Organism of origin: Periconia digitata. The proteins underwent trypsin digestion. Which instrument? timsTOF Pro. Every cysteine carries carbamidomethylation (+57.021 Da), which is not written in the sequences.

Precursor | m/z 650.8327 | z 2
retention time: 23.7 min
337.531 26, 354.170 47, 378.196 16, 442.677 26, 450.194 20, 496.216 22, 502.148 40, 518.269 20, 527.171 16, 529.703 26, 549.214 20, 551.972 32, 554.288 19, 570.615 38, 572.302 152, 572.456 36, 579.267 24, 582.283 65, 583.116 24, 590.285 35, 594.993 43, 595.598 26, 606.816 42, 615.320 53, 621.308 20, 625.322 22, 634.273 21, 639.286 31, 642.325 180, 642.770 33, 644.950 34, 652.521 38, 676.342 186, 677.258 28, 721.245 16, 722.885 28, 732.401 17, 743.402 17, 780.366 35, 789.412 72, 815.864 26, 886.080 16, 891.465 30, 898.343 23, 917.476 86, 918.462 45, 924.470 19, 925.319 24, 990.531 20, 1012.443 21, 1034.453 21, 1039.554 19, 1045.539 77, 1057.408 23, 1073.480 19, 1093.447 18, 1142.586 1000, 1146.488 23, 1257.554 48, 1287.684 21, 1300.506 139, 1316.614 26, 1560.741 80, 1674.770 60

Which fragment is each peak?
{"y6": 676.342, "y7 +I": 789.412, "y8 +Q": 917.476, "y9 +Q": 1045.539, "y10 +P": 1142.586, "y11^2 +S": 615.320, "b6": 625.322, "b9 +DLA": 924.470, "precursor-17^2": 642.325, "int PQQID": 582.283}

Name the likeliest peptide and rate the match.
ASPQQIDLAMAR
Posterior probability: 0.99

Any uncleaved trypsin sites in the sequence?
No, none.

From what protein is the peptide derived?
Uncharacterized protein (PDIGIT_LOCUS14493, A0A9W4UV51), residues 655 to 666.